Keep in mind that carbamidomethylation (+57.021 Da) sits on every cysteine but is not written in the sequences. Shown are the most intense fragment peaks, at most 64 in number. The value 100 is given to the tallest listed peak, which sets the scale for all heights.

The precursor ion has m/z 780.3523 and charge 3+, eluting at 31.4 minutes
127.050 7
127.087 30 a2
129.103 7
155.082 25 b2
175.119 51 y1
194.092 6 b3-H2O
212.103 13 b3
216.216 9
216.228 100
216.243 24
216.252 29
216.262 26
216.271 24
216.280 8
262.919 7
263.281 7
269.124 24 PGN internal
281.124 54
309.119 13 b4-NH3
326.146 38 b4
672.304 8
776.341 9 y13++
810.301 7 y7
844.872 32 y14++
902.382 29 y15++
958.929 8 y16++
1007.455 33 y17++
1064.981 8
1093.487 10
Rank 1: GPGNPLDHQITNERGESSCDR
Certainty: 90%
Mods: only the fixed ones
Formula: C92H147N33O37S
Mass error: -0.2 ppm
Explained intensity: 49%
Bonds covered: 9 of 20
Protein's organism: Homo sapiens
Observed mass: 2338.035 Da
Residues whose order the peaks leave open: G1-P2, Q9-R14, G15-D20

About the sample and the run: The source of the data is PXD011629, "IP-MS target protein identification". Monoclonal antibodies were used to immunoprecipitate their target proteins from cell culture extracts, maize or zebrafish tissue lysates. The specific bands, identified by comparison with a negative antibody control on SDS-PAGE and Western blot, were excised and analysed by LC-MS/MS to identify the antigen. Conditions of this sample: material: SDS-PAGE gel band of immunoprecipitate; treatment: immunoprecipitation with monoclonal antibody; extract: antibody pull-down, in-gel digest. The protein sample was treated with trypsin for digestion. The data were collected using HCD fragmentation.